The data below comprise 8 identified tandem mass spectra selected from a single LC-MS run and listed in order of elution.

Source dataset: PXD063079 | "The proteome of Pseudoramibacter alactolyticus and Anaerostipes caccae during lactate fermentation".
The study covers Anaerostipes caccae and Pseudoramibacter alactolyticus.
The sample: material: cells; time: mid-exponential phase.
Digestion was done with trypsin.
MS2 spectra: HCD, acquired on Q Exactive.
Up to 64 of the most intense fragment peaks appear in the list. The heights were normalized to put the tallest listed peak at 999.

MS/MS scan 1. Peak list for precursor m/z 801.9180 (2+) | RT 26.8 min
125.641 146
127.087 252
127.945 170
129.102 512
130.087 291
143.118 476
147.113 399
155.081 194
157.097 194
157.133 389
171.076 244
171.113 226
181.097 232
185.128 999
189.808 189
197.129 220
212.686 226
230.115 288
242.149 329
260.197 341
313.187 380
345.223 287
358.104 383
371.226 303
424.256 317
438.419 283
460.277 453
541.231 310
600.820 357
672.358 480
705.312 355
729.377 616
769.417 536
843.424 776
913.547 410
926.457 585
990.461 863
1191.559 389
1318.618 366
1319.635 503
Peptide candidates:
  LAVGATVM[Oxidation]NGPDAEIK at M+1, secure
Formula: C68H116N18O24S; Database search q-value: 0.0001; From protein: Large ribosomal subunit protein uL2 (rplB, B0MGU0); Order not shown by the fragments: L1-A2, G4-V7, P11-D12, A13-E14
Ion assignments: 185.128: b2 | 990.461: y9 | 843.424: y8 | 729.377: y7 | 926.457: y9-CH4SO | 769.417: precursor-CH4SO^2 | 129.102: y1-H2O | 672.358: y6 | 143.118: int(AV-CO) | 460.277: y4 | 147.113: y1 | 157.133: a2 | 1318.618: y13 | 260.197: y2 | 371.226: y3-H2O | 130.087: y1-NH3 | 230.115: int(GAT) | 127.087: int(GP-CO) | 171.113: int(AV) | 155.081: int(GP) | 157.097: int(VG)

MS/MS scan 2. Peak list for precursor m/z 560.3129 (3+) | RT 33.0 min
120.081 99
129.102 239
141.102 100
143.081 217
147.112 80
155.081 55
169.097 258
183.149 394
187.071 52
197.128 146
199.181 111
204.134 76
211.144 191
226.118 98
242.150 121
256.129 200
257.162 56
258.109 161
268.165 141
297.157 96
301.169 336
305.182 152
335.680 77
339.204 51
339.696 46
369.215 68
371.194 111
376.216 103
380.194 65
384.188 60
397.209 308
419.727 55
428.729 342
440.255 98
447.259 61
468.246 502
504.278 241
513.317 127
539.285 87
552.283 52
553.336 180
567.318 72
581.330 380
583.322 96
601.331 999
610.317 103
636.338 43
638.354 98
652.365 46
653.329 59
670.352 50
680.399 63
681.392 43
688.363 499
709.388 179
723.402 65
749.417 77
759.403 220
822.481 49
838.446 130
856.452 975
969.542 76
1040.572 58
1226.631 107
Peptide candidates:
  AAVPIGEALPASPGAATGK at M+1, secure
Formula: C74H124N20O24; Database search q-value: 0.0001; From protein: Pyruvate, phosphate dikinase (ppdK, B0MAG9); Order not shown by the fragments: G6-E7
Ion assignments: 601.331: y7 | 856.452: y10 | 468.246: int(PIGEA) | 688.363: y8 | 183.149: int(PI-CO) | 581.330: int(PIGEAL) | 428.729: y10^2 | 301.169: y7^2 | 397.209: int(PIGE) | 169.097: int(PA) | 504.278: y6 | 129.102: y1-H2O | 759.403: y9 | 143.081: b2 | 256.129: int(PAS) | 211.144: int(PI) | 709.388: b8 | 258.109: int(GEA) | 305.182: y3 | 197.128: int(VP) | 268.165: int(AVP) | 838.446: y10-H2O | 242.150: b3 | 371.194: y9-H2O^2 | 1226.631: y14 | 376.216: y4 | 141.102: int(PA-CO) | 226.118: int(PGA) | 638.354: b7 | 297.157: int(PGAA) | 583.322: y7-H2O | 147.112: y1 | 335.680: y8-H2O^2 | 204.134: y2 | 969.542: y11 | 369.215: int(LPAS) | 447.259: y5 | 1040.572: y12 | 419.727: y10-H2O^2 | 155.081: int(PG) | 187.071: int(GE) | 339.204: b4 | 822.481: b9 | 681.392: a8

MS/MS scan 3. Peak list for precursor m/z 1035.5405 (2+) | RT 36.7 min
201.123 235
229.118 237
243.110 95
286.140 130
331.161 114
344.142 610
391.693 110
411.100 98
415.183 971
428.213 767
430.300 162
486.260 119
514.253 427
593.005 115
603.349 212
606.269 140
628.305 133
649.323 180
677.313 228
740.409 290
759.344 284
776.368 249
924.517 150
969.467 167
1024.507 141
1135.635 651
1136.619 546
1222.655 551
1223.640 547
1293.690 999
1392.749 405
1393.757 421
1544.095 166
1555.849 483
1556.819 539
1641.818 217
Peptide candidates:
  DIDAVYVASPNALHAGQSIK at M+1, secure
Formula: C91H145N25O30; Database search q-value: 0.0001; From protein: Oxidoreductase, NAD-binding domain protein (ANACAC_01619, B0MDH6); Order not shown by the fragments: D1-I2, P10-N11, A12-L13, A15-K20
Ion assignments: 1293.690: y13 | 415.183: b4 | 1135.635: y11 | 344.142: b3 | 1222.655: y12 | 1555.849: y15 | 514.253: b5 | 1393.757: y14 M+1 | 1392.749: y14 | 740.409: y7 | 776.368: b7 | 229.118: b2 | 201.123: a2 | 677.313: b6 | 603.349: y6 | 649.323: a6 | 924.517: y9 | 286.140: int(DAV) | 486.260: a5

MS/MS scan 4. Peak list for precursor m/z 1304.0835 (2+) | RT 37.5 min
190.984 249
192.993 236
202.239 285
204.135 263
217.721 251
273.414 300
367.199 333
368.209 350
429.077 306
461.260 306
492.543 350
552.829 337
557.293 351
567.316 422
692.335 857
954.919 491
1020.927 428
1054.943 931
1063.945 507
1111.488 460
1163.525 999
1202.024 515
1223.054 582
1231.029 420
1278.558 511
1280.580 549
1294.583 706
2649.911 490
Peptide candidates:
  RVYTGDEINDDFTHDEMSIYGK at M+2, probable
Formula: C112H165N29O41S; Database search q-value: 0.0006; From protein: Glycolate oxidase, subunit GlcD (ANACAC_01345, B0MCQ3); Order not shown by the fragments: R1-D6, E7-D10, F12-M17, S18-I19, G21-K22
Ion assignments: 1163.525: b10 | 1054.943: b18-NH3^2 | 692.335: b6 | 1294.583: precursor-NH3^2 | 1278.558: b11 | 1111.488: b19-NH3^2 | 567.316: y5 | 367.199: y3 | 204.135: y2

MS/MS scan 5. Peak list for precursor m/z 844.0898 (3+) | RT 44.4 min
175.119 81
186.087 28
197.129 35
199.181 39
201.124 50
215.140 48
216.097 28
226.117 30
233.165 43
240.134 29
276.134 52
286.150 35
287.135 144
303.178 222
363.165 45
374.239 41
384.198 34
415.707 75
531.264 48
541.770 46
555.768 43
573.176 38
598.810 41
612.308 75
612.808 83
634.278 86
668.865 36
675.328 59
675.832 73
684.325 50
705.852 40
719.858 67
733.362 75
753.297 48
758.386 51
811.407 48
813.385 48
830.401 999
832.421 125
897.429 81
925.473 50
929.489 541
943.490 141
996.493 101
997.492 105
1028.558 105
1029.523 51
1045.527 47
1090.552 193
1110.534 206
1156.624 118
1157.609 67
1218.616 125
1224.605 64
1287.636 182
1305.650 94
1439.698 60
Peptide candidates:
  KGGVM[Oxidation]ASSYVGGLSGAFIPVSEDQR at M+2, secure
Formula: C109H174N30O37S; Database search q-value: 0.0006; From protein: UPF0210 protein ANACAC_01812 (ANACAC_01812, B0ME19); Order not shown by the fragments: K1-Y9, P19-V20, S21-D23
Ion assignments: 830.401: y7 | 303.178: y2 | 1110.534: b12 | 1090.552: y9 | 1287.636: y12-H2O | 943.490: y8 | 1218.616: y11 | 997.492: b10 M+1 | 996.493: b10 | 1305.650: y12 | 634.278: y5 | 612.808: b13^2 M+1 | 175.119: y1 | 897.429: b9 | 612.308: b13^2 | 415.707: y7^2 | 675.832: b15-NH3^2 | 719.858: b16^2 | 675.328: b15-H2O^2 | 276.134: int(GAF) | 758.386: y15-NH3^2 | 684.325: b15^2 | 925.473: y8-H2O | 201.124: int(LS) | 813.385: y7-NH3 | 363.165: int(SGAF) | 555.768: b12^2 | 286.150: y2-NH3 | 197.129: int(PV) | 226.117: b3-NH3 | 216.097: int(SGA)

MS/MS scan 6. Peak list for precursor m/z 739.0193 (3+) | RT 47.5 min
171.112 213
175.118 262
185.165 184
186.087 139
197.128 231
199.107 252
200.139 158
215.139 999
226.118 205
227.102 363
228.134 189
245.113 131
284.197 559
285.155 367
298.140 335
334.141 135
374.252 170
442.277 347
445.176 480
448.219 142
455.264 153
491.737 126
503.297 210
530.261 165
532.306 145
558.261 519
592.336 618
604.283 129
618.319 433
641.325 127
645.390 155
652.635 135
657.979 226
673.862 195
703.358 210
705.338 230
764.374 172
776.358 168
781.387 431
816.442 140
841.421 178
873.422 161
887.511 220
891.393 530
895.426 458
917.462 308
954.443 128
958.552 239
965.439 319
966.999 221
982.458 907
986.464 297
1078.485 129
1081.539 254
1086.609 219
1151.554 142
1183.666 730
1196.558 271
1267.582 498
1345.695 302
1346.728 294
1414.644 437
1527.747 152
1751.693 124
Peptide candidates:
  EIPEAM[Oxidation]IFADVSNYDEAKR at M+1, secure
Formula: C96H148N24O34S; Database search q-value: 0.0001; From protein: N-acylglucosamine-6-phosphate 2-epimerase (ANACAC_01612, B0MDG9); Order not shown by the fragments: E1-I2, P3-E4, A5-M6, A17-K18
Ion assignments: 215.139: a2 | 982.458: y8 | 558.261: int(PEAM[Oxidation]I) | 1267.582: y11 | 445.176: int(PEAM[Oxidation]) | 895.426: y7 | 1414.644: y12 | 618.319: y5 | 781.387: y6 | 298.140: int(PEA) | 965.439: y8-NH3 | 986.464: y17^2 | 1196.558: y10 | 175.118: y1 | 1081.539: y9 | 657.979: y17^3 | 503.297: y4 | 841.421: y15-CH4SO^2 | 764.374: y13^2 | 374.252: y3 | 873.422: y15^2 | 1527.747: y13 | 448.219: y7^2 | 334.141: int(FAD) | 491.737: y8^2

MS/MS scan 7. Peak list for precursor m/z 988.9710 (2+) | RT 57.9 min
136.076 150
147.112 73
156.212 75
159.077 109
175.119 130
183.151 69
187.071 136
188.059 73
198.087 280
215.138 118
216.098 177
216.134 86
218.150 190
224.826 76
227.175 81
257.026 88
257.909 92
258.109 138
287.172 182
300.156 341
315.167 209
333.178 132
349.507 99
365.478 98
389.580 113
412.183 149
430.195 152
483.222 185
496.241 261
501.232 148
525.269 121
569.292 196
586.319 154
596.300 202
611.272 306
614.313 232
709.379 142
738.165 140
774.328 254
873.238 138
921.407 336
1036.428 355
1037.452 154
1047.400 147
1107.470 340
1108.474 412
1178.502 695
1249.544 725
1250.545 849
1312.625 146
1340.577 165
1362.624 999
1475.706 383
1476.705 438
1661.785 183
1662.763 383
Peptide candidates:
  ASGVGEILAAADFYDYDAK at M+1, secure
Formula: C89H130N20O31; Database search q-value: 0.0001; From protein: D-alanine--D-alanine ligase (ddl, B0MEK8); Order not shown by the fragments: A1-S2, G5-E6
Ion assignments: 1362.624: y12 | 1250.545: y11 M+1 | 1249.544: y11 | 1178.502: y10 | 1476.705: y13 M+1 | 1108.474: y9 M+1 | 1475.706: y13 | 1036.428: y8 | 300.156: int(GEI) | 1107.470: y9 | 921.407: y7 | 611.272: y5 | 198.087: b3-H2O | 496.241: y4 | 774.328: y6 | 614.313: b7 | 315.167: b4 | 596.300: b7-H2O | 218.150: y2 | 483.222: b6-H2O | 1661.785: y15 | 287.172: a4 | 216.098: b3 | 586.319: a7 | 136.076: imm. Y | 501.232: b6 | 258.109: int(AAD) | 187.071: int(GE) | 333.178: y3 | 159.077: b2 | 227.175: int(IL) | 147.112: y1

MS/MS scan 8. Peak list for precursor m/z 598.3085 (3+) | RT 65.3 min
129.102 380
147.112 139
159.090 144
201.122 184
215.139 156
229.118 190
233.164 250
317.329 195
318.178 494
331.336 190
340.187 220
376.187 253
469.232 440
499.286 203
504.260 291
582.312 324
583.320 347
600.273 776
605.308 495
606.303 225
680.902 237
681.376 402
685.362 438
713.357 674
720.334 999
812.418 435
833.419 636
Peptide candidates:
  MPLEEIVFLDTWGNK at M+1, secure
Formula: C83H126N18O24S; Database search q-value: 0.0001; From protein: Nitroreductase family protein (ANACAC_00988, B0MBG7); Order not shown by the fragments: M1-E5, G13-N14
Ion assignments: 720.334: y6 | 600.273: b5 | 713.357: b6 | 833.419: y7 | 605.308: y5 | 318.178: y3 | 469.232: int(PLEE) | 685.362: a6 | 812.418: b7 | 129.102: y1-H2O | 583.320: int(PLEEI) M+1 | 582.312: int(PLEEI) | 504.260: y4 | 376.187: int(FLD) | 340.187: int(PLE) | 229.118: int(LD) | 159.090: imm. W | 147.112: y1